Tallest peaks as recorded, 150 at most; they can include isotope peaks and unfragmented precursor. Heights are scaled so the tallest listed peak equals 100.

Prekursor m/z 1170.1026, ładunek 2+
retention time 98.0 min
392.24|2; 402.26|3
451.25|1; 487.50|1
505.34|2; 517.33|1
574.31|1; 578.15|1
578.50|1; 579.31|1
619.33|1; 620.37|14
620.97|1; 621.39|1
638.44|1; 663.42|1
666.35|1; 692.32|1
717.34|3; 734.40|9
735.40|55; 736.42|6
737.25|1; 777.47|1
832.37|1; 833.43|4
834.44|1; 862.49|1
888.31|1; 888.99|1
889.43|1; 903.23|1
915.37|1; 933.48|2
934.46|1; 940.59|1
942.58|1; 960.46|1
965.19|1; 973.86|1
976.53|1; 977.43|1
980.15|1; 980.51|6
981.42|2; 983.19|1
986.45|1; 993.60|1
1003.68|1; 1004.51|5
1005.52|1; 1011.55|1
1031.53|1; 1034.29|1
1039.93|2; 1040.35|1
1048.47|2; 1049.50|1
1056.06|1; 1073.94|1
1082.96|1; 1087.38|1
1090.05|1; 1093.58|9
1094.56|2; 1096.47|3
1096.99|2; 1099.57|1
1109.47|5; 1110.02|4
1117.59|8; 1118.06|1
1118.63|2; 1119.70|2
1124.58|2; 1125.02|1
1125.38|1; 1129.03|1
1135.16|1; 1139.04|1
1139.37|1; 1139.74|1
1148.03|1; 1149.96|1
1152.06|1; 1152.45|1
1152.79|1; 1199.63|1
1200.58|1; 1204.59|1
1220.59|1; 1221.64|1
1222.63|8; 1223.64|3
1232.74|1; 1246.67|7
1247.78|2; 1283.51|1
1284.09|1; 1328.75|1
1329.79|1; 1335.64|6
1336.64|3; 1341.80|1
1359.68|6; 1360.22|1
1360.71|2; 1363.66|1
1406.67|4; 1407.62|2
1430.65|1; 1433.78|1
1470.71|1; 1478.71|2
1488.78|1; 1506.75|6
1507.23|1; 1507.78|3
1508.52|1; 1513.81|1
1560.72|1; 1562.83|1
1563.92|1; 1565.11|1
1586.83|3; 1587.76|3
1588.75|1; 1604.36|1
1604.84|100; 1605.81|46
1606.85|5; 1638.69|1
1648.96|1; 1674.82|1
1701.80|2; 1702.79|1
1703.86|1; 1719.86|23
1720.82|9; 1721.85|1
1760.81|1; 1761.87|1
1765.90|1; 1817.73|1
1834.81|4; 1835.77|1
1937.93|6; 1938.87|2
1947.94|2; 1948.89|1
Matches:
- [+304.2071]-SLDDPTALELFVC[+57.0215]GDNLR	0.99
PTMs: a TMTpro tag on the N-terminus and carbamidomethylation on C13 | Precursor mass error: +4.6 ppm | Cleavages seen: 12 of 17 | Source protein: Aspartate-semialdehyde dehydrogenase (asd, A0A291QCR7) | Protein positions: 314-331 | Stretches of unproven order: P5-T6, C13-D15, N16-R18
Ions assigned: b(1) at 392.24, y(3) at 402.26, b(3) at 620.37, y(6) at 734.40, b(4) at 735.40, b(4) iso1 at 736.42, y(7) at 833.43, y(7) iso1 at 834.44, y(8) at 980.51, y(8) iso1 at 981.42, b(7) at 1004.51, b(7) iso1 at 1005.52, y(9) at 1093.58, y(9) iso1 at 1094.56, b(8) at 1117.59, y(10) at 1222.63, y(10) iso1 at 1223.64, b(9) at 1246.67, b(9) iso1 at 1247.78, y(11) at 1335.64, y(11) iso1 at 1336.64, b(10) at 1359.68, y(12) at 1406.67, y(12) iso1 at 1407.62, b(11) at 1506.75, y(14)-18 at 1586.83, y(14) at 1604.84, y(15) at 1719.86, y(15) iso1 at 1720.82, y(16) at 1834.81, y(16) iso1 at 1835.77, b(15) at 1937.93, b(15) iso1 at 1938.87, y(17) at 1947.94, y(17) iso1 at 1948.89

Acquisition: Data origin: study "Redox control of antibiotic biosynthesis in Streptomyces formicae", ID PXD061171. Sampled organism(s): Streptomyces formicae. Recorded for this sample: material: whole-cell biomass; medium: SFM agar; time: 5 days growth. The enzyme used for digestion was trypsin. Acquired on Orbitrap Eclipse with CID. Fragment tolerance: 0.5 m/z.